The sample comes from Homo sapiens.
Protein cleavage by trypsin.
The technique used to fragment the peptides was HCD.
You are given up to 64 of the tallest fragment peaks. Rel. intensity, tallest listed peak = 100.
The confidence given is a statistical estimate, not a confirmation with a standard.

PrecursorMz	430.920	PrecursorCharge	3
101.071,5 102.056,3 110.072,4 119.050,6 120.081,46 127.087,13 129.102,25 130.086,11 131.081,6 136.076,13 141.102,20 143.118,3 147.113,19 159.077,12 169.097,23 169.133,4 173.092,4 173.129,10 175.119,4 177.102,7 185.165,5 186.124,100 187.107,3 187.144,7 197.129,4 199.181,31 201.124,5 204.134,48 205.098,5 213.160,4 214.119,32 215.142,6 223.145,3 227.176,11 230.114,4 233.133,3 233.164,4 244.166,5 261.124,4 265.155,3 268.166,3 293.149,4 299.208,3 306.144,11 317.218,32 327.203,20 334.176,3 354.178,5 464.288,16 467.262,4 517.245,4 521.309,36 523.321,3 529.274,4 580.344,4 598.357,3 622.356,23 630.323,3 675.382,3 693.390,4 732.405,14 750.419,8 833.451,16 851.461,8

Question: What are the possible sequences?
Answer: NVLLTGATGFLGK
Chance of being right: 0.99

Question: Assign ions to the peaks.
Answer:
* 147.113 = y1
* 204.134 = y2
* 317.218 = y3
* 464.288 = y4
* 521.309 = y5
* 622.356 = y6
* 693.390 = y7
* 750.419 = y8
* 851.461 = y9
* 214.119 = b2
* 327.203 = b3
* 598.357 = b6
* 129.102 = y1-18
* 130.086 = y1-17
* 187.107 = y2-17
* 675.382 = y7-18
* 732.405 = y8-18
* 833.451 = y9-18
* 523.321 = b5-18
* 580.344 = b6-18
* 186.124 = a2
* 299.208 = a3
* 131.081 = internal-TG-28
* 159.077 = internal-TG
* 173.092 = internal-AT
* 177.102 = internal-GF-28
* 185.165 = internal-VL-28
* 199.181 = internal-LL-28
* 205.098 = internal-GF
* 213.160 = internal-VL
* 227.176 = internal-LL
* 230.114 = internal-TGA
* 306.144 = internal-TGF
* 120.081 = imm. F

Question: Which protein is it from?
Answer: Fatty acyl-CoA reductase 1 (FAR1, Q8WVX9), residues 12 to 24.

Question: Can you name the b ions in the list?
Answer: b2, b3 and b6.

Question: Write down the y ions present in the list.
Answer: y1, y2, y3, y4, y5, y6, y7, y8 and y9.

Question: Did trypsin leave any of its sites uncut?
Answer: No site was missed.